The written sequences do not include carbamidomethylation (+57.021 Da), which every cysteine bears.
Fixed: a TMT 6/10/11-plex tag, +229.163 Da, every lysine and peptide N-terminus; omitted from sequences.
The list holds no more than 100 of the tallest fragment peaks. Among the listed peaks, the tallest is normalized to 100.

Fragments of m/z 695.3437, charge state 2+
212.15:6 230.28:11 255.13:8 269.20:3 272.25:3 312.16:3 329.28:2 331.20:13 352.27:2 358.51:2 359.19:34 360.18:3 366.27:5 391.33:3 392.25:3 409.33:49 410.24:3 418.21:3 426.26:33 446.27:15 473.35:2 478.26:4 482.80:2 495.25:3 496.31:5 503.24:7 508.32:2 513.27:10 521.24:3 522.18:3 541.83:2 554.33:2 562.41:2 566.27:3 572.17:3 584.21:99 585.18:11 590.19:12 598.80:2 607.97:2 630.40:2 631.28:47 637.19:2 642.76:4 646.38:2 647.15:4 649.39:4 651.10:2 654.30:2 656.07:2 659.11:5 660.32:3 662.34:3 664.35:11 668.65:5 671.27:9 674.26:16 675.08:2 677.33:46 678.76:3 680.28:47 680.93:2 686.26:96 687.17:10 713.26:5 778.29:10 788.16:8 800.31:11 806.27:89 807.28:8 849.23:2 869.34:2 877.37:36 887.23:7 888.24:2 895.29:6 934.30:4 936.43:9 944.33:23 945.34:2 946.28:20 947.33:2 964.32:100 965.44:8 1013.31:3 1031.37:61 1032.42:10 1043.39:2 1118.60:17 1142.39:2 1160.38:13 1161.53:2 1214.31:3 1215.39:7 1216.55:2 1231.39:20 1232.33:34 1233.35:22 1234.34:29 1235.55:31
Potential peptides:
* ESGSSEASPGPR (prob. 0.99)
Mods: only the fixed ones | Elemental formula: C53[13C]4H93N16[15N]O23 | Theoretical neutral mass: 1388.6735 Da | Precursor mass error: -0.5 ppm | Intensity explained: 61% | Bond coverage: 9 of 11 | Protein: Protein CREG2 (Creg2, Q8BGC9) | Location: 108-119 | Organism: Mus musculus
Fragment ions:
mz,ion
964.32,b8
584.21,y6
686.26,precursor-18(2+)
806.27,b6
1031.37,y11
677.33,b5
877.37,b7
359.19,b1
426.26,y4
944.33,y10
946.28,b8-18
1118.60,b10
446.27,b2
331.20,a1
590.19,b4
800.31,y8
585.18,y6 M+1
778.29,a6
1032.42,y11 M+1
513.27,y5
807.28,b6 M+1
255.13,y2-17
965.44,b8 M+1
503.24,b3
713.26,y7
418.21,a2
566.27,y6-18
312.16,y3-17
495.25,y5-18
360.18,b1 M+1
1013.31,y11-18
572.17,b4-18
272.25,y2
945.34,y10 M+1
1043.39,b9-18
869.34,y9-18

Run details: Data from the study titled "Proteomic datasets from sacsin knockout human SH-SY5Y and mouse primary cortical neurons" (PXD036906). This one is from Mus musculus. Proteolytic enzyme: trypsin. Method used for fragmentation: CID. MS2 resolution: low (0.5 m/z tolerance).